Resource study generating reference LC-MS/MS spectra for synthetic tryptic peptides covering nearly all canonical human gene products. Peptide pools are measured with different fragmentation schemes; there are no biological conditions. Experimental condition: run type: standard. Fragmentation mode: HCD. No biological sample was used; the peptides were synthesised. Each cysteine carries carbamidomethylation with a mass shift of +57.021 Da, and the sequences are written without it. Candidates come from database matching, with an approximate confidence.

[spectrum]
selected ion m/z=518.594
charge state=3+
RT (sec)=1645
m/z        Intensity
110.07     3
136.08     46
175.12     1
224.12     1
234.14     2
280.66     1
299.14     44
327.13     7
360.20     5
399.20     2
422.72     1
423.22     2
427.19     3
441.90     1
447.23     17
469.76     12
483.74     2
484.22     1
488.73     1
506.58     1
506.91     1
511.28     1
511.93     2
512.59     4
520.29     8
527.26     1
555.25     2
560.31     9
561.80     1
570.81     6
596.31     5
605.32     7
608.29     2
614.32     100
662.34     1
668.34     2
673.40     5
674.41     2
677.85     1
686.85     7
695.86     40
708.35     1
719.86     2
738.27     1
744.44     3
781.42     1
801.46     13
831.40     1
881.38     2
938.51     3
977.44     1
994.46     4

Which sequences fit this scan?
YYSTTHGALLSGQR [very high]

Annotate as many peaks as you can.
614.32 y12++, 136.08 imm Y, 299.14 a2, 695.86 y13++, 447.23 y4, 801.46 y8, 469.76 y9++, 560.31 y5, 520.29 y10++, 327.13 b2, 686.85 y13-H2O++, 605.32 y12-H2O++, 570.81 y11++, 673.40 y6, 360.20 y3, 512.59 p-H2O+++, 994.46 b9, 427.19 int(STTH), 744.44 y7, 110.07 imm H, 938.51 y9, 881.38 b8, 175.12 y1, 561.80 y11-H2O++, 224.12 y4++, 511.28 y10-H2O++, 488.73 b9-H2O++, 280.66 y5++

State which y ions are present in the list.
y1, y3, y4, y5, y6, y7, y8, y9, y10, y11, y12 and y13.

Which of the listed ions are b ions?
b2, b8 and b9.

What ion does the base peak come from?
For m/z 614.32, the assignment is y12++: the last 12 residues (STTHGALLSGQR), charge 2+.

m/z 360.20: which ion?
The peak at m/z 360.20 is the ion y3, which here means the last 3 residues (GQR), charge 1+.